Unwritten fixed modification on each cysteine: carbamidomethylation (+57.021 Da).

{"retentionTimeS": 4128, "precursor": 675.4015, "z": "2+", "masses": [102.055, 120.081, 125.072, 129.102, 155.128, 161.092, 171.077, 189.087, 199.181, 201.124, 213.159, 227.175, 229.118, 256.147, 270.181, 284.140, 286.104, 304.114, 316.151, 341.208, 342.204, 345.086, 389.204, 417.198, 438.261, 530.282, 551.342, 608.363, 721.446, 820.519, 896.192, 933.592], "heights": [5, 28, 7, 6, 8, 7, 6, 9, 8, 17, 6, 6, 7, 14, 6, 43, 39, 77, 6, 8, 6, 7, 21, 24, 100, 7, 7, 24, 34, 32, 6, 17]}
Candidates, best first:
1. TSDLIVLGLPWK[Label:13C(6)15N(2)] (99%)
Monoisotopic mass: 1348.7846 Da | Bonds covered: 10 of 11 | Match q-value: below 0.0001
Interpreted peaks:
y1	155.13
y2	341.21
y3	438.26
y4	551.34
y5	608.36
y6	721.45
y7	820.52
y8	933.59
b2	189.09
b3	304.11
b4	417.20
b5	530.28
b2-H2O	171.08
b3-H2O	286.10
a2	161.09
a4	389.20
int. LI-CO	199.18
int. DL-CO	201.12
int. IV	213.16
int. LI	227.18
int. DL	229.12
int. PW-CO	256.15
int. VLG	270.18
int. PW	284.14
int. SDL	316.15
int. DLI	342.20

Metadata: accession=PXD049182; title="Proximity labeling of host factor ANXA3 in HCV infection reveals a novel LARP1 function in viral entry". SILAC-labeled Huh7.5 cells, biotin labeling, streptavidin pull-down of mixed light/heavy lysates, SDS-PAGE and in-gel trypsin digestion; nanoAcquity C18 60 min gradient, Q Exactive DDA top15 HCD. The protein sample was treated with trypsin for digestion. Note that the data were acquired on Q Exactive with HCD fragmentation.